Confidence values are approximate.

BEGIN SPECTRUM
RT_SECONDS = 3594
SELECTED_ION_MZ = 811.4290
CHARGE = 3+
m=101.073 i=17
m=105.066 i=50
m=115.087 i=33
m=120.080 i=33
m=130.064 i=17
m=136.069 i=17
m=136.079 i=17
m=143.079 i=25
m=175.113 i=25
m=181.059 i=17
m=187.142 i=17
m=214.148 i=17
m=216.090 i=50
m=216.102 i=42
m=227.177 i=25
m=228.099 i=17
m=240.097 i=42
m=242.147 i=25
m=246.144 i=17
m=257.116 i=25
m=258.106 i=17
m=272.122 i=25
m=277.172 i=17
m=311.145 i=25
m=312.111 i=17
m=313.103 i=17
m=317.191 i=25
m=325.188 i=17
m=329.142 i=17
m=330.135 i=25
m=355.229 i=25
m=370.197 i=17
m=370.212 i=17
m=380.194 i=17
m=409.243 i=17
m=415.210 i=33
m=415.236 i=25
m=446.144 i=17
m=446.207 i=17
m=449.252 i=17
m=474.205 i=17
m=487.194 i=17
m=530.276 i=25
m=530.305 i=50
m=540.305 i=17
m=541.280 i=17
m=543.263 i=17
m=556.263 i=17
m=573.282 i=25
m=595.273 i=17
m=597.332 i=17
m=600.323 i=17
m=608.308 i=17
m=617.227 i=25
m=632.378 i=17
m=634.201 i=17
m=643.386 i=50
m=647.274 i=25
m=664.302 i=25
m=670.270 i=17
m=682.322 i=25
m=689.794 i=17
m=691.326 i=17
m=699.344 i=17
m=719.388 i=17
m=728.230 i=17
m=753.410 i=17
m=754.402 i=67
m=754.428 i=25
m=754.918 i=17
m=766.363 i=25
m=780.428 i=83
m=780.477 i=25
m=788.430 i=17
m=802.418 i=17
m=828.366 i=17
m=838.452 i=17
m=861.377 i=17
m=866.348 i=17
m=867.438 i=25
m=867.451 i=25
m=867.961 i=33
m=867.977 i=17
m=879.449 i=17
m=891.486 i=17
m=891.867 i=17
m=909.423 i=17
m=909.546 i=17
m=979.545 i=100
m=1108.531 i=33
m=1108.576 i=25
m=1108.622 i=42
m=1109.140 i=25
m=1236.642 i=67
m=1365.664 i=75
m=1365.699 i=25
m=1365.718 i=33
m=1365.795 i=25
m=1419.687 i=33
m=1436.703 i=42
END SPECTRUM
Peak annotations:
317.191	y3 +AAR
530.305	y5 +VN
643.386	y6 +I
979.545	y9 +AQH
1108.576	y10 +E
1236.642	y11 +Q
1365.699	y12 +E
1436.703	y13 +A
216.102	b2 +SQ
330.135	b4 +GG
699.344	b7 +IQQ
891.486	y8-NH3
1419.687	y13-NH3
802.418	y15-NH3++
682.322	b7-NH3
272.122	internal AAE
Match: SQGGIQQLLAAEQEAQHIVNAAR
Estimated probability: 99%
Modifications: none
Elemental formula: C102H170N34O35
Theoretical neutral mass: 2431.2568 Da
Share of listed intensity explained: 23%
Backbone bonds with an ion: 11 of 22
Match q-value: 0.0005
Observed mass: 2431.265 Da
Order not shown by the fragments: S1-Q2, I5-Q7, L8-A10, A15-H17, V19-N20, A21-R23

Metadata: The sample under study is from Cannabis sativa. The protein sample was treated with trypsin for digestion. Mass spectrometer: TripleTOF 6600. Fragmentation method: CID.